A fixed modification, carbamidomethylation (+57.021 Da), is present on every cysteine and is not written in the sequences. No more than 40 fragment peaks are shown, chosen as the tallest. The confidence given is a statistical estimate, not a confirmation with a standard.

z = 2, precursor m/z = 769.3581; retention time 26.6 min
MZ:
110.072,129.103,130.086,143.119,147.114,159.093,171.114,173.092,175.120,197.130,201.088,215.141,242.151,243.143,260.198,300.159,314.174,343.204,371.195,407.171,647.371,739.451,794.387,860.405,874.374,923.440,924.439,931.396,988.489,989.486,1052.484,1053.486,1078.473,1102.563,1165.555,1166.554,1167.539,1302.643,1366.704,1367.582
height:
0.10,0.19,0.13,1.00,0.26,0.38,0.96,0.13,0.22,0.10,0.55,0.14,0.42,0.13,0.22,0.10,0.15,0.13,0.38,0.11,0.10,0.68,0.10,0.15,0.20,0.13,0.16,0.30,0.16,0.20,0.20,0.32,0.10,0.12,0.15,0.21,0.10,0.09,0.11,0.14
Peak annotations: nothing assigned
Candidates: unidentified
Precursor neutral mass: 1536.702 Da

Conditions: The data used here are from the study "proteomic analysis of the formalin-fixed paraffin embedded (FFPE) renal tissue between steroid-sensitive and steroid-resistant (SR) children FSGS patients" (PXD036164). Origin (species): Homo sapiens. Sample details: material: kidney biopsy, formalin-fixed paraffin-embedded; clinical group: focal segmental glomerulosclerosis (children). The digestion used trypsin. Precursors were fragmented using HCD; instrument: Q Exactive HF.